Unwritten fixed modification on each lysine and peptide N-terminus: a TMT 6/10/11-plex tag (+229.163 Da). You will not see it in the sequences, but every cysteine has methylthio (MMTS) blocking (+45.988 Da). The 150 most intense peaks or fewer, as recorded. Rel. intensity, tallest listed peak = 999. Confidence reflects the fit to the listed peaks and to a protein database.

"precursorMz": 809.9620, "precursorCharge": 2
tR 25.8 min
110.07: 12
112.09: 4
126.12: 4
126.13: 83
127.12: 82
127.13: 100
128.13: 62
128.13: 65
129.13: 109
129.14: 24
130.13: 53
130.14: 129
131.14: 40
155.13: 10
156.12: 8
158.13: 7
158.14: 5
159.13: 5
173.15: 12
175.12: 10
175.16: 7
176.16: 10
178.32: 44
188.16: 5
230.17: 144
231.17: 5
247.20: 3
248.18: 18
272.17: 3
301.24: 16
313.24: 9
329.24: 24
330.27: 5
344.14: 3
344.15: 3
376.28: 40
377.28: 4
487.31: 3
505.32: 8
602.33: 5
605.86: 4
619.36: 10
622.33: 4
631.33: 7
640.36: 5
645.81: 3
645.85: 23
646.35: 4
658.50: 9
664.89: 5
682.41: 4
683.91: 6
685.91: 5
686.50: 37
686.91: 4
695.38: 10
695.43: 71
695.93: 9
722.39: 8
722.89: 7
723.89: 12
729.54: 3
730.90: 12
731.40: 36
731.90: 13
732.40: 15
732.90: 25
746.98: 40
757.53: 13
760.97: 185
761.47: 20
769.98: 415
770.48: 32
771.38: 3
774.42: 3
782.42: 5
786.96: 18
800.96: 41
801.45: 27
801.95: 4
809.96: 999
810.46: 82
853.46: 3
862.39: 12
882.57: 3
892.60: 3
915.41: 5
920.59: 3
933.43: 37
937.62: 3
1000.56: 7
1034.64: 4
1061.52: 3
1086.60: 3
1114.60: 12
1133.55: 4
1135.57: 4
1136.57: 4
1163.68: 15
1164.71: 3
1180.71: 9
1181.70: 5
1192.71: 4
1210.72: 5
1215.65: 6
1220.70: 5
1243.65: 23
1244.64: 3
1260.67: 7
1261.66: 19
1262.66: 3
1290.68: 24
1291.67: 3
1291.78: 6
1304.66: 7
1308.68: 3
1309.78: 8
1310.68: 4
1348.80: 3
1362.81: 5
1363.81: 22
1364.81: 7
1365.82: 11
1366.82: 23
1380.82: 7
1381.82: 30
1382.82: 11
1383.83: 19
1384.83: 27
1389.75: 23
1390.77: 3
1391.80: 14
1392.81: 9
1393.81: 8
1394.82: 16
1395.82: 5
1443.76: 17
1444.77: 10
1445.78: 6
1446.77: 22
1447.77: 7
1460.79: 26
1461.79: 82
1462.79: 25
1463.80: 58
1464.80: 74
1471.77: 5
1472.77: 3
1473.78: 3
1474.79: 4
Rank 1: VKAY[+79.9663]NEK
Match confidence: high, 99%
Other possibilities: n/a
Formula: C62[13C]12H123N13[15N]3O21P | Monoisotopic mass: 1617.9100 Da | Share of listed intensity explained: 60% | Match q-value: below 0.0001 | Neutral mass: 1617.909 Da | Residues the ladder does not order: none
Explained peaks:
  809.96 p^2+
  760.97 p-H3PO4^2+
  230.17 intact tag
  130.14 reporter
  129.13 reporter
  127.13 reporter
  126.13 reporter
  127.12 reporter
  810.46 p^2+ isotope
  128.13 reporter
  128.13 reporter
  130.13 reporter
  800.96 p-H2O^2+
  131.14 reporter
  376.28 y1
  933.43 y5
  686.50 b2
  329.24 b1
  129.14 reporter
  1290.68 y6
  1243.65 b6
  645.85 y6^2+
  761.47 p-H3PO4^2+ isotope
  301.24 a1
  757.53 b3
  1114.60 b5
  862.39 y4
  619.36 y3
  658.50 a2
  505.32 y2
  1000.56 b4
  1215.65 a6
  602.33 y3-NH3
  915.41 y5-H2O
  231.17 intact tag isotope
  377.28 y1 isotope
  622.33 b6^2+
  126.12 reporter
  646.35 y6^2+ isotope
  729.54 a3
  487.31 y2-H2O
  1244.64 b6 isotope

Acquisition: Taxonomy: Mus musculus. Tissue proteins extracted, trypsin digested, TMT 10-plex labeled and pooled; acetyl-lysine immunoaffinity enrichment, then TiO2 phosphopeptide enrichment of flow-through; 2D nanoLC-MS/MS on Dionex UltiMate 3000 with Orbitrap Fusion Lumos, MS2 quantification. Conditions of this sample: strain: C57BL/6J; material: quadriceps muscle; extract: TiO2 phosphopeptide enrichment (acetyl-lysine flow-through); sex: female; mixed groups: young, aged, aged + Corylin, pooled reference. The peptides result from digestion with trypsin. Measurements were performed with Orbitrap Fusion Lumos as the instrument.